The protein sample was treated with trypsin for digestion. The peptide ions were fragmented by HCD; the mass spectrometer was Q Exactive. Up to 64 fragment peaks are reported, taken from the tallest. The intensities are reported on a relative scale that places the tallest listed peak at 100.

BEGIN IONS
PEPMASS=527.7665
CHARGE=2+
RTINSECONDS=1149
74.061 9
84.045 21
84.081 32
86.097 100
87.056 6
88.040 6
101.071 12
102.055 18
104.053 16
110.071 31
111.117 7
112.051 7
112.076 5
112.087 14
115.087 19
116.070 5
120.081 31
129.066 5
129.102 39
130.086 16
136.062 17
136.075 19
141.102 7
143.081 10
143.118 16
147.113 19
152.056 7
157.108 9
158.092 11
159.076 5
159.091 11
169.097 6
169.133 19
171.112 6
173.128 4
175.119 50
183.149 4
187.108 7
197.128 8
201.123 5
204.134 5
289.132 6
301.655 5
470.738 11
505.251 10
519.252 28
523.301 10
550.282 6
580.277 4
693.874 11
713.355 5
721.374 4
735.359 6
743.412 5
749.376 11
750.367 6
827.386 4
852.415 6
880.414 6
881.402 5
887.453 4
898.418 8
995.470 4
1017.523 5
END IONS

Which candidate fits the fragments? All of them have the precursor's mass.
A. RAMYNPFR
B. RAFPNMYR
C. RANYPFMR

C

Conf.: very high, 99%
Marked peaks: immonium N at 87.056, immonium M at 104.053, immonium R-NH3 at 112.087, immonium F at 120.081, immonium Y at 136.075, y1-H2O at 157.108, y1-NH3 at 158.092, y1 at 175.119, y2-NH3 at 289.132, b5²⁺ at 301.655, b4 at 505.251, prec-NH3²⁺ at 519.252, y4 at 550.282, a6 at 721.374, b6 at 749.376, y6 at 827.386, a7 at 852.415, b7 at 880.414, y7-NH3 at 881.402, y7 at 898.418